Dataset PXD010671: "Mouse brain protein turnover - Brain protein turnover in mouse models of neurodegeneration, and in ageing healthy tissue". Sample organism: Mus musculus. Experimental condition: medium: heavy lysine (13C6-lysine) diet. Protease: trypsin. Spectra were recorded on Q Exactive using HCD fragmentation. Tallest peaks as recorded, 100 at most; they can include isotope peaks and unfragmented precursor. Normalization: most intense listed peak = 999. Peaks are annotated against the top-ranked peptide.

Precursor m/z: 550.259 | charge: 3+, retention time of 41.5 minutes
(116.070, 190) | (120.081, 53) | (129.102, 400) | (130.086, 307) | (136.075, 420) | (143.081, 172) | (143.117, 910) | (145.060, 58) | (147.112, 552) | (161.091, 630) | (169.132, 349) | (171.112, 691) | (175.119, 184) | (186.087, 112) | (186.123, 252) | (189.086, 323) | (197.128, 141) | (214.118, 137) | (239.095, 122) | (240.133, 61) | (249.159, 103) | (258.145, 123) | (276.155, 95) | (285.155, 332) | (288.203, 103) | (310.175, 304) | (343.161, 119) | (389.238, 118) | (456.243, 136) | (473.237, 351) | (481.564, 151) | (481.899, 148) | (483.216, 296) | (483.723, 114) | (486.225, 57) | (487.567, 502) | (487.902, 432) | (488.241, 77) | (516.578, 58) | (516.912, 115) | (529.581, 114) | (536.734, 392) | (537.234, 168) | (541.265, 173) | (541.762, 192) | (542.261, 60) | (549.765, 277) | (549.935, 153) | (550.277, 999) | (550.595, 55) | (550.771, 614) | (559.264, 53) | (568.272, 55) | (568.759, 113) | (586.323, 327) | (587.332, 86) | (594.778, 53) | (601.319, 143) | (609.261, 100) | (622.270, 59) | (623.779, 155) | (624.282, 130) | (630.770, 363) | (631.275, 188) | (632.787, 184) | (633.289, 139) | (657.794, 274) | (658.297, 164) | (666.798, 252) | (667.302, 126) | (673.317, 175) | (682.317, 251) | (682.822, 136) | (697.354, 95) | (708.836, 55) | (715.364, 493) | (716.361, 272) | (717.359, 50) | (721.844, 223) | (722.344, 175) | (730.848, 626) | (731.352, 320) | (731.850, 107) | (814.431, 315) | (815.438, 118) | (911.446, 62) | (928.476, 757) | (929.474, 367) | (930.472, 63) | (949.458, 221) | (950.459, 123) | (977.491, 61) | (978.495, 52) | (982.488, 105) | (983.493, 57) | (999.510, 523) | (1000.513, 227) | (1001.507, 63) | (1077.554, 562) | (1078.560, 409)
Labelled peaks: no ion series assigned
Leading candidate: none found